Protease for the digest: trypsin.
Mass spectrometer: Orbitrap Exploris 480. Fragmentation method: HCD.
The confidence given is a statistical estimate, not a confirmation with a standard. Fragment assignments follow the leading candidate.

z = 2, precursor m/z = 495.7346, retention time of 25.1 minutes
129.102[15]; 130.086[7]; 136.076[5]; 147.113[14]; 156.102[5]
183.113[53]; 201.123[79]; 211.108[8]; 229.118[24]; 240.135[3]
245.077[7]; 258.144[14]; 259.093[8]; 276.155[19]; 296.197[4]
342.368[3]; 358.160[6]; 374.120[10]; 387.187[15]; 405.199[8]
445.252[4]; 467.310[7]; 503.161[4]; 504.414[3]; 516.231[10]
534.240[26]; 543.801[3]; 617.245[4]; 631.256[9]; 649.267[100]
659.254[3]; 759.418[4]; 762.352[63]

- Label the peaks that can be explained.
  147.11 (y1 +K), 276.16 (y2 +E), 405.20 (y3 +E), 534.24 (y4 +E), 649.27 (y5 +D), 762.35 (y6 +I), 229.12 (b2 +EV), 129.10 (y1-H2O), 130.09 (y1-NH3), 258.14 (y2-H2O), 387.19 (y3-H2O), 516.23 (y4-H2O), 631.26 (y5-H2O), 211.11 (b2-H2O), 201.12 (a2), 245.08 (internal DE), 259.09 (internal EE), 358.16 (internal IDE), 374.12 (internal DEE), 503.16 (internal DEEE)

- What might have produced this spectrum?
  EVIDEEEK, confident

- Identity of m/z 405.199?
  The peak at m/z 405.199 belongs to y3, i.e. the last 3 residues (EEK), charge 1+.

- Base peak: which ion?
  The m/z 649.267 peak is y5, meaning the last 5 residues (DEEEK), charge 1+.